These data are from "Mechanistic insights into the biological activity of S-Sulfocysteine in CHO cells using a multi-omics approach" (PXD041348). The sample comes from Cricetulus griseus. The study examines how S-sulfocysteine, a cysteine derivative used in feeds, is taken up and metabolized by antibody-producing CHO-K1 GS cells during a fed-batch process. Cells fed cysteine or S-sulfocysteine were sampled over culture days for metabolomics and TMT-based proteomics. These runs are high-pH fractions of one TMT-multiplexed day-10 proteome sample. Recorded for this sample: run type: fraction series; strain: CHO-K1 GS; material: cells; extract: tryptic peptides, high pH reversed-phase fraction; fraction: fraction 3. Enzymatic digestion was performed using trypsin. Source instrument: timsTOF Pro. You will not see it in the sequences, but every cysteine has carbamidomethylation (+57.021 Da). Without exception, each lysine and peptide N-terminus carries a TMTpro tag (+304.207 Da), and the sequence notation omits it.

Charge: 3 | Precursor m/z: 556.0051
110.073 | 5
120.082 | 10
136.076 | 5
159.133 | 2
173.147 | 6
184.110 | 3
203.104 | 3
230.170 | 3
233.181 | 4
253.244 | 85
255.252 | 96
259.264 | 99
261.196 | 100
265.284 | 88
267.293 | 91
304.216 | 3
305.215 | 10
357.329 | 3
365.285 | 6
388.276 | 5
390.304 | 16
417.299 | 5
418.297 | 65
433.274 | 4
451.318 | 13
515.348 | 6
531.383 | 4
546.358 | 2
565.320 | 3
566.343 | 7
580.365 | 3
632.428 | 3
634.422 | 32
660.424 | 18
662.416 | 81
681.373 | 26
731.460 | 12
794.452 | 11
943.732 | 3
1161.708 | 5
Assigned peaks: 120.082 -> imm F, 305.215 -> tag ion, 390.304 -> a(1), 418.297 -> b(1), 451.318 -> y(1), 515.348 -> b(2), 566.343 -> y(2), 634.422 -> a(3), 662.416 -> b(3), 681.373 -> y(3), 794.452 -> y(4)
Hits:
* LPFPIIDDK - 0.99
Formula: C67[13C]14H130N12[15N]4O20 | Error: -3.8 ppm | Intensity explained: 29% | Backbone bonds with an ion: 7 of 8 | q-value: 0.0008 | Stretches of unproven order: P4-I5